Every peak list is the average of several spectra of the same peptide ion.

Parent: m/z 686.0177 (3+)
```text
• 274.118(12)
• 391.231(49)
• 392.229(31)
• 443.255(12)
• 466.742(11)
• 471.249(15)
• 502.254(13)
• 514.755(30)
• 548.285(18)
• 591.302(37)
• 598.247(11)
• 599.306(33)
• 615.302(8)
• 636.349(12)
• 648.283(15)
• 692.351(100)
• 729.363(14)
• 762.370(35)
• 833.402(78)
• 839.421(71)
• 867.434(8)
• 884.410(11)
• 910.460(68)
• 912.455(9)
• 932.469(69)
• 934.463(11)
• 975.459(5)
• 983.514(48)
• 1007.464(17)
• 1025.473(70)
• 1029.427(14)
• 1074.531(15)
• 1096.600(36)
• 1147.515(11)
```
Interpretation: GKDGIQYAVVDAFTAEPFK, 0.99
Modifications: none
Bond coverage: 11 of 18
Annotation:
```text
• 274.118(12) ?
• 391.231(49) y3
• 392.229(31) ?
• 443.255(12) a5
• 466.742(11) b9++
• 471.249(15) b5
• 502.254(13) y4-H2O
• 514.755(30) ?
• 548.285(18) ?
• 591.302(37) y5
• 598.247(11) ?
• 599.306(33) b6
• 615.302(8) ?
• 636.349(12) ?
• 648.283(15) ?
• 692.351(100) y6
• 729.363(14) y13++
• 762.370(35) b7
• 833.402(78) b8
• 839.421(71) y7
• 867.434(8) ?
• 884.410(11) ?
• 910.460(68) y8
• 912.455(9) ?
• 932.469(69) b9
• 934.463(11) ?
• 975.459(5) ?
• 983.514(48) ?
• 1007.464(17) y9-H2O
• 1025.473(70) y9
• 1029.427(14) ?
• 1074.531(15) ?
• 1096.600(36) ?
• 1147.515(11) ?
```

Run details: Biological source: Zea mays. Fragmented using CID.